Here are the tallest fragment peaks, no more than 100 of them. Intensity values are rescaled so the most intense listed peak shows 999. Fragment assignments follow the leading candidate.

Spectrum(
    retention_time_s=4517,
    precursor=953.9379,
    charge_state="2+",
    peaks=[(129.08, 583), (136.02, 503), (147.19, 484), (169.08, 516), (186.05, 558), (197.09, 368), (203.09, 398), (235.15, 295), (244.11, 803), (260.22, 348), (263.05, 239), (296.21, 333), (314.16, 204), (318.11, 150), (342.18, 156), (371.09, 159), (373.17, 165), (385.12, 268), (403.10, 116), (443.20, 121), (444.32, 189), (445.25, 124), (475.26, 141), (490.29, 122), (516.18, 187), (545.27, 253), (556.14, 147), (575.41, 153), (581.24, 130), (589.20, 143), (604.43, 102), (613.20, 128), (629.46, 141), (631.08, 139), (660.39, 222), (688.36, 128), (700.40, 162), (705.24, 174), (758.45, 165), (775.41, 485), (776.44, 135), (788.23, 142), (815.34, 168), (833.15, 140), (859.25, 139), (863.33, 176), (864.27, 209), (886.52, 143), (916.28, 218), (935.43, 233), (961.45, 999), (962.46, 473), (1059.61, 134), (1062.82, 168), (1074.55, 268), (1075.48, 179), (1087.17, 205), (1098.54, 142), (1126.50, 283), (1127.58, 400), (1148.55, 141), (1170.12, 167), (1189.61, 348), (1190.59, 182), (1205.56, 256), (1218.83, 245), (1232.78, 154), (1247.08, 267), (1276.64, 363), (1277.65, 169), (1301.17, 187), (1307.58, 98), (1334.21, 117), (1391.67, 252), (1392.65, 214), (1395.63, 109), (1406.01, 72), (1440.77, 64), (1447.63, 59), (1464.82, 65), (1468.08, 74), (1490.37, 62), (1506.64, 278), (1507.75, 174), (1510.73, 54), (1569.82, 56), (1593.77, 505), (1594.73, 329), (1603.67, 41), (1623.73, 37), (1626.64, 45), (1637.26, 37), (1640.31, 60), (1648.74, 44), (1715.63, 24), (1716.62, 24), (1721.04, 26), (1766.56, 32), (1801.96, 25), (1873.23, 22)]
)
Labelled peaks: 147.19 = y1; 260.22 = y2; 444.32 = y4; 545.27 = y5; 660.39 = y6; 775.41 = y7; 961.45 = y8; 1074.55 = y9; 1189.61 = y10; 1276.64 = y11; 1391.67 = y12; 1506.64 = y13; 1593.77 = y14; 129.08 = b2; 186.05 = b3; 314.16 = b4; 516.18 = b6; 631.08 = b7; 833.15 = b9; 758.45 = y7-NH3; 296.21 = b4-H2O; 613.20 = b7-H2O; 815.34 = b9-H2O; 373.17 = a5 or y3; 776.44 = y7 isotope; 962.46 = y8 isotope; 1075.48 = y9 isotope; 1190.59 = y10 isotope; 1277.65 = y11 isotope; 1392.65 = y12 isotope; 1507.75 = y13 isotope; 1594.73 = y14 isotope
Top hit: GAGQSDDSDIWDDTALIK - 99%
Elemental formula: C80H123N21O33 | Monoisotopic mass: 1905.8592 Da | Share of listed intensity explained: 47% | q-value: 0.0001 | Residues the ladder does not order: G1-A2, A15-L16

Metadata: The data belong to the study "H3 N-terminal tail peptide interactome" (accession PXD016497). Organism of origin: Xenopus laevis. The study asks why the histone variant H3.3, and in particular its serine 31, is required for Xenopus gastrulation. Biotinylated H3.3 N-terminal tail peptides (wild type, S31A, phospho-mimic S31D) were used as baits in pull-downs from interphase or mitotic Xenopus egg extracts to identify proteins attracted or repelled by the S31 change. Recorded for this sample: material: egg extract; extract: biotinylated H3.3 N-terminal tail peptide pull-down, streptavidin beads. The proteins had been digested by trypsin. The spectra come from Orbitrap Fusion, and fragmentation was by HCD. Low-resolution MS/MS; allow 0.5 m/z on fragment masses.